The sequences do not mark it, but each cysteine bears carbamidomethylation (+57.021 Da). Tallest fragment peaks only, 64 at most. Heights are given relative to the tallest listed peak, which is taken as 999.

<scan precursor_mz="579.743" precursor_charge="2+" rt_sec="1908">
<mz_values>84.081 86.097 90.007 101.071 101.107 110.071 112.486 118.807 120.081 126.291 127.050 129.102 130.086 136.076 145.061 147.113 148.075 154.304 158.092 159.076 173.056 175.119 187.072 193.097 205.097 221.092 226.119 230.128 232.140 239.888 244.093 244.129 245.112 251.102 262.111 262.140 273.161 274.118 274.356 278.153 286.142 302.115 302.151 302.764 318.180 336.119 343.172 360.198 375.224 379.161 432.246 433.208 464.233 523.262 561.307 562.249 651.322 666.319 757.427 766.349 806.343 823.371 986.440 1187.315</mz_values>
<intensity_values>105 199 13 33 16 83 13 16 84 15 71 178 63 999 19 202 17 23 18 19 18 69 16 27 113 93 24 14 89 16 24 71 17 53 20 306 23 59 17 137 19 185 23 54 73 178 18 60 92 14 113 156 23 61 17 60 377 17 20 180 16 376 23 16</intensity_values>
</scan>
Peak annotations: {"175.119": "y1", "232.140": "y2", "360.198": "y3", "523.262": "y4", "651.322": "y6", "766.349": "y7", "823.371": "y8", "986.440": "y9", "173.056": "b2", "336.119": "b3", "158.092": "y1-NH3", "343.172": "y3-NH3", "806.343": "y8-NH3", "145.061": "a2", "159.076": "DA-CO internal", "187.072": "DA internal", "193.097": "YG-CO internal", "221.092": "YG internal", "244.093": "GDA internal", "101.071": "imm Q", "136.076": "imm Y"}
Likeliest peptide: GDYGDAGYQGR (confident)
Theoretical neutral mass: 1157.4738 Da
Bonds covered: 8 of 10
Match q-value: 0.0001
Neutral mass: 1157.471 Da

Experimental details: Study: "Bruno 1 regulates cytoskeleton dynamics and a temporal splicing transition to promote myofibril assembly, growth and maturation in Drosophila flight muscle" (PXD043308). This sample is of Drosophila melanogaster origin. Sample conditions: material: flight muscle. The protein sample was treated with trypsin for digestion. Fragmentation by HCD; spectra measured on Q Exactive HF.